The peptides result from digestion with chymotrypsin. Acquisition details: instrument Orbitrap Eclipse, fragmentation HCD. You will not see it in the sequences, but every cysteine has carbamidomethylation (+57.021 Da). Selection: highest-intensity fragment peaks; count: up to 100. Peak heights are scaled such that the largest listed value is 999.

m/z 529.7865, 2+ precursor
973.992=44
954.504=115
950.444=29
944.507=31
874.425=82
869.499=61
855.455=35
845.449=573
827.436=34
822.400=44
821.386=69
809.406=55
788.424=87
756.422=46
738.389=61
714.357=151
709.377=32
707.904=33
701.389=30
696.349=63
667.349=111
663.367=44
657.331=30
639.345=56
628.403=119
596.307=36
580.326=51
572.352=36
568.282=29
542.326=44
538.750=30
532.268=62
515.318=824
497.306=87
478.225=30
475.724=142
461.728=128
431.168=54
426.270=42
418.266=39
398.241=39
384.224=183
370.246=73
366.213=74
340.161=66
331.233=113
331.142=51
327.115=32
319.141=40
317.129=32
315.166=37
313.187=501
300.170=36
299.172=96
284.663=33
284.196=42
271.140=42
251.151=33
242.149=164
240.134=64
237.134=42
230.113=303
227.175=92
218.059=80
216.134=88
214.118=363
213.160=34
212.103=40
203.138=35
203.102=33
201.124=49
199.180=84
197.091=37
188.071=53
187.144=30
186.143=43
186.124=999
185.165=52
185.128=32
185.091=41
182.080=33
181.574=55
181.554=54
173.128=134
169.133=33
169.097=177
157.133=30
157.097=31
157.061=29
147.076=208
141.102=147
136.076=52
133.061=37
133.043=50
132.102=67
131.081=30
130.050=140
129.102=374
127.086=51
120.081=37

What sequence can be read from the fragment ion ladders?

The neutral mass of the precursor (m/z 529.7865, 2+) is 1057.558 Da.

y ladder as read from the C-terminus, with water plus a proton (19.018) as the base:
y1 132.102: +113.084 = L/I
y2 203.138: +71.036 = A
y3 331.233: +128.095 = K
y4 418.266: +87.033 = S
y5 515.318: +97.052 = P
y6 628.403: +113.085 = L/I
y7 788.424: +160.021 = C(+57.02)
y8 845.449: +57.025 = G
From the final y ion to the full peptide (MH+): 213.12 = possibly G + R, or N + V

Starting from a proton (1.007), the b series reads from the N-terminus:
b2 214.118: +213.111 = possibly G + R, or N + V
b3 271.140: +57.022 = G
b4 431.168: +160.028 = C(+57.02)

So far the sequence reads [gap 213.111]GCLPSKAL, with masses in place of the unread parts. Mass does not tell L from I, so L stands for either.

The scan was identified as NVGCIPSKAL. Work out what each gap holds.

NV weighs 213.111, for the gap of 213.111.
The whole peptide comes to 1057.559 Da, against 1057.558 measured.

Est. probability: 99%
Ions assigned: 132.10 y1, 133.04 imm C(cam), 185.13 y2-18, 186.12 a2, 197.09 b2-17, 203.14 y2, 214.12 b2, 271.14 b3, 313.19 PSK internal, 317.13 VGC internal, 331.14 GCI internal, 331.23 y3, 384.22 PSKA internal, 418.27 y4, 426.27 IPSK internal, 431.17 b4, 497.31 y5-18, 515.32 y5, 628.40 y6, 788.42 y7, 827.44 y8-18, 845.45 y8